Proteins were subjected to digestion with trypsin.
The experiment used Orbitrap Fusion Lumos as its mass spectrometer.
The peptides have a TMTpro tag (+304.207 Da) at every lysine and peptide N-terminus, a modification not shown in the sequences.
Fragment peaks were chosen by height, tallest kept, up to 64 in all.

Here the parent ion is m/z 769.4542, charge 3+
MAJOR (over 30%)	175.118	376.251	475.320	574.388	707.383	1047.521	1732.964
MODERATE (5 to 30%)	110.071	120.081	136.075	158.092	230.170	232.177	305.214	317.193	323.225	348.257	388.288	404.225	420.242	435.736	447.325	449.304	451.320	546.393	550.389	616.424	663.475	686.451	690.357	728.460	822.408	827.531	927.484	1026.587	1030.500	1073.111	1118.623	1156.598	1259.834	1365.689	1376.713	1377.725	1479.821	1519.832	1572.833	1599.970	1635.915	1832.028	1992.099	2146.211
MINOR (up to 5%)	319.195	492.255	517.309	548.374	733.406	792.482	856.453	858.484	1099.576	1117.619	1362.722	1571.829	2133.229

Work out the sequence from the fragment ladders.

A neutral mass of 2305.341 Da follows from the precursor at m/z 769.4542 with charge 3+.

We read the y series from the C-terminus, starting from water plus a proton (19.018):
y1 175.118: +156.100 = R
y3 317.193: +142.075 = a gap consistent with A + A
y4 404.225: +87.032 = S
y5 517.309: +113.084 = L/I
y6 707.383: +190.074 = W(+3.99)
y7 822.408: +115.025 = D
y9 1047.521: +225.113 = possibly P + Q
y10 1479.821: +432.300 = K(+304.21)
y ion 1635.915: +156.094 = possibly R, or G + V
y ion 1732.964: +97.049 = P
y ion 1832.028: +99.064 = V
Remaining mass between the last y ion and MH+: 474.32 = possibly A + V, or G + L/I, after taking off the terminal +304.21

Reading from the N-terminal end, the b series starts at a proton (1.007):
b1 376.251: +375.244 = A with the terminal +304.21
b2 475.320: +99.069 = V
b3 574.388: +99.068 = V
b5 728.460: +154.072 = possibly G + P
b6 827.531: +99.071 = V
b7 1259.834: +432.303 = K(+304.21)
b ion 1599.970: +340.136 = a gap of unknown composition

The complement of y 1635.915 lies 57.02 from b 728.460: G

These steps get as far as AVVPGVK<225.113>DW[+3.9949]LS<142.075>R, leaving the gaps open. Any L could be I.

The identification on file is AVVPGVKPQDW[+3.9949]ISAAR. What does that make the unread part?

PQ weighs 225.111, for the gap of 225.113.
AA weighs 142.074, for the gap of 142.075.
Whole peptide: calculated 2305.340 Da, measured 2305.341.

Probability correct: 90%
Fragment annotation:
mz,ion
175.118,y1
317.193,y3
404.225,y4
517.309,y5
707.383,y6
822.408,y7
1047.521,y9
1479.821,y10
1635.915,y12
1732.964,y13
1832.028,y14
376.251,b1
475.320,b2
574.388,b3
728.460,b5
827.531,b6
1259.834,b7
1599.970,b10
158.092,y1-NH3
690.357,y6-NH3
1030.500,y9-NH3
348.257,a1
447.325,a2
546.393,a3
686.451,PGVK internal
305.214,cleaved tag